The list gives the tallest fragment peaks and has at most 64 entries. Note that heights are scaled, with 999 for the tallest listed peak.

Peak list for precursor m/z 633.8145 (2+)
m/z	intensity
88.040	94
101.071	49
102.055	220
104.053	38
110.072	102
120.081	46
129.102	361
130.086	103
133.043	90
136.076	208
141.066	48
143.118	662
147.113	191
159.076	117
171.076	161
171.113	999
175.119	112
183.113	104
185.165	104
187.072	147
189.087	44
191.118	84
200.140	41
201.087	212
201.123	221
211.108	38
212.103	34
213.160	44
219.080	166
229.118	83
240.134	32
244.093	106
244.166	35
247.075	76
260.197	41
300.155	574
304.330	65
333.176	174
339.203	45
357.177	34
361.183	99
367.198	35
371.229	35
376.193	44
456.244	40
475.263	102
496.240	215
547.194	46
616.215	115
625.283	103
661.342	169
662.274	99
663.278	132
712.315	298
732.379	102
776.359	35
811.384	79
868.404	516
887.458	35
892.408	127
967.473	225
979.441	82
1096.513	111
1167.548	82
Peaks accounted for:
imm(E) 102.055
y1-H2O 129.102
y1-NH3 130.086
imm(Y) 136.076
a2 143.118
y1 147.113
internal-GE-CO 159.076
b2 171.113
internal-GE 187.072
internal-AE 201.087
internal-EV-CO 201.123
internal-EV-H2O 211.108
internal-EV 229.118
b3 300.155
y3 333.176
internal-AEVG 357.177
b5 456.244
y4 496.240
y5 625.283
y6 712.315
y7 811.384
y8 868.404
y9 967.473
y10 1096.513
y11 1167.548
Peptide: VAEVGVSEYGEK (99%)
Modified residues: none; Formula: C55H87N13O21; Monoisotopic mass: 1265.6139 Da; Matched intensity: 67%; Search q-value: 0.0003; Measured neutral mass: 1265.614 Da; Termini: one end was not made by the enzyme

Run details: Protein digestion was performed with trypsin. MS/MS acquired on Q Exactive.